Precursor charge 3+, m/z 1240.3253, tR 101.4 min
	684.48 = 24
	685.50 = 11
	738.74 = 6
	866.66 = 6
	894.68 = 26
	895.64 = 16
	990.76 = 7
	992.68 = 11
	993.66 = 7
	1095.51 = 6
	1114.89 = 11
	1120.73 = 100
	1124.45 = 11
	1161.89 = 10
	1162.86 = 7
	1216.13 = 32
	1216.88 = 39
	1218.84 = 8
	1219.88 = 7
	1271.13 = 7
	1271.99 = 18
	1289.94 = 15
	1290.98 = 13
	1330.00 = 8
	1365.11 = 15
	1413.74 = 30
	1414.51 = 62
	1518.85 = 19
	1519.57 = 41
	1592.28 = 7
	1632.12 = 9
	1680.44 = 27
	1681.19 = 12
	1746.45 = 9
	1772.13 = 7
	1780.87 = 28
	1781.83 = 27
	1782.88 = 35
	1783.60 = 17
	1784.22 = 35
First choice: (+304.21)-GPPQPLPAVQPSGPINMEETRPEGSYFSK(+304.21) 0.90
Mods: a TMTpro tag on the N-terminus and a TMTpro tag on K29; Molecular formula: C154[13C]14H262N38[15N]4O50S; Calculated monoisotopic mass: 3717.9322 Da; Precursor mass error: +5.9 ppm; Protein's organism: Homo sapiens; Stretches of unproven order: G1-Q4, P5-L6, A8-V9, P11-G13, P14-E19, T20-R21, P22-E23, G24-Y26, F27-K29
Fragment annotation: 684.48 [b4], 685.50 [y3], 738.74 [y10^2+], 866.66 [a6], 894.68 [b6], 895.64 [b6 isotope], 992.68 [y6], 1095.51 [y16^2+], 1114.89 [y17-H2O^2+], 1161.89 [b9], 1162.86 [b9 isotope], 1218.84 [y8], 1219.88 [y8 isotope], 1289.94 [b10], 1290.98 [b10 isotope], 1365.11 [y22^2+]

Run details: This sample is of Homo sapiens origin. The study maps protein targets of stereochemically defined, alkyne-tagged tryptoline acrylamide electrophiles (stereoprobes) in human cancer cells. It combines protein-directed and cysteine-directed activity-based protein profiling of compound-treated cells. Each run appears to combine several compound treatments in one multiplexed sample. Experimental condition: strain: Ramos; material: cells. For digestion, trypsin was used. Method used for fragmentation: CID. Fragment masses are of low resolution, good to about 0.5 m/z.